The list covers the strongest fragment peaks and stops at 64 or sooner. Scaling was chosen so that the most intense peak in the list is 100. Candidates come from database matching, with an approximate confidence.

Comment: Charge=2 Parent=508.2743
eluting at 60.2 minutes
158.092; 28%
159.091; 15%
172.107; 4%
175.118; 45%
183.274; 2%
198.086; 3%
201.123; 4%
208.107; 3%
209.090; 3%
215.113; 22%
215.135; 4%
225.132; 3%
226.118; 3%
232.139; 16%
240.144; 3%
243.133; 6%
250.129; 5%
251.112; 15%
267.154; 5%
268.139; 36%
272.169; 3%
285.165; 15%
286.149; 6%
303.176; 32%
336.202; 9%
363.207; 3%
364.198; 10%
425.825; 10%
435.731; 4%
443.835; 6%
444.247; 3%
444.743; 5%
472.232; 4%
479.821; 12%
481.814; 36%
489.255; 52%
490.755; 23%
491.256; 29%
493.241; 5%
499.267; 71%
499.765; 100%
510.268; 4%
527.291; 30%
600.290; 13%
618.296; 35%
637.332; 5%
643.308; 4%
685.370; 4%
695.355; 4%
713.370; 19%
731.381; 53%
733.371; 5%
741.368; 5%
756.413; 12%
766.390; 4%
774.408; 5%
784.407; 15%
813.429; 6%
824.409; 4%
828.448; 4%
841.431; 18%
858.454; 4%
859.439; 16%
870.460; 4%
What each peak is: 499.77 -> parent-NH3 2+; 499.27 -> parent-H2O 2+; 731.38 -> y6; 489.26 -> y4; 175.12 -> y1; 268.14 -> b2-NH3; 618.30 -> y5; 303.18 -> y3; 527.29 -> b4; 158.09 -> y1-NH3; 215.11 -> y2-NH3; 713.37 -> b5; 841.43 -> b7; 232.14 -> y2; 159.09 -> immonium W; 784.41 -> b6; 285.17 -> b2; 600.29 -> y5-H2O; 756.41 -> a6; 286.15 -> y3-NH3; 243.13 -> int. IE; 813.43 -> a7; 267.15 -> b2-H2O; 472.23 -> y4-NH3; 435.73 -> y7-NH3 2+; 685.37 -> a5; 870.46 -> y7-NH3; 766.39 -> b6-H2O; 824.41 -> b7-NH3; 695.36 -> b5-H2O; 510.27 -> b4-NH3; 444.25 -> y7 2+
Best match: QRIEWAGR - high, 99%
Formula: C44H70N16O12 | Monoisotopic mass: 1014.5359 Da | Intensity explained: 73% | Backbone bonds with an ion: 7 of 7 | Stretches of unproven order: none

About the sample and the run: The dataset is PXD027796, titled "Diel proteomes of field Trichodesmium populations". The sample: organism: Trichodesmium; material: colonies of mixed morphology; setting: open ocean surface, subtropical Atlantic; extract: SDS protein extract, tryptic digest. Protein cleavage by trypsin. The spectra were recorded on Q Exactive HF.